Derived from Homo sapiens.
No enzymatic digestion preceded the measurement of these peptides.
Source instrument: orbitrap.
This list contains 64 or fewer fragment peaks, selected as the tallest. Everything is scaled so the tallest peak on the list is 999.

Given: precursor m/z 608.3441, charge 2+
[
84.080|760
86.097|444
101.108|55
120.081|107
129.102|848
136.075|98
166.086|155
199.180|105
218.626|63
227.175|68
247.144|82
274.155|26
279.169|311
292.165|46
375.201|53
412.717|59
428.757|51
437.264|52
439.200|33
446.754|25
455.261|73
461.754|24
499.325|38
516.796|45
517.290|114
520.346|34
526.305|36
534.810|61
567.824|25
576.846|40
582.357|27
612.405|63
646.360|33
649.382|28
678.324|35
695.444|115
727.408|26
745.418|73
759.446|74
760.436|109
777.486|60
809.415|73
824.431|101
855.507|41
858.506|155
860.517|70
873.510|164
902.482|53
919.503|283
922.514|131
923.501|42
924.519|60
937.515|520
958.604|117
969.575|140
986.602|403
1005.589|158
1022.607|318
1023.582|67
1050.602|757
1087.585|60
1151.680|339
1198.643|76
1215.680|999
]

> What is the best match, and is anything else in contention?
KYM[Oxidation]TAVVKLF [99%]

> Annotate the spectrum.
84.080,immonium K-17
86.097,immonium L/I
101.108,a1
120.081,immonium F
136.075,immonium Y
166.086,y1
274.155,b2-18
279.169,y2
292.165,b2
375.201,b3-64
439.200,b3
516.796,b9-18^2
517.290,b9-17^2
745.418,b7-64
777.486,y7
809.415,b7
860.517,y8-64
919.503,b8-18
924.519,y8
937.515,b8
986.602,b9-64
1022.607,a9
1023.582,y9-64
1050.602,b9
1087.585,y9
1215.680,precursor

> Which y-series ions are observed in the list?
y1, y2, y7, y8 and y9.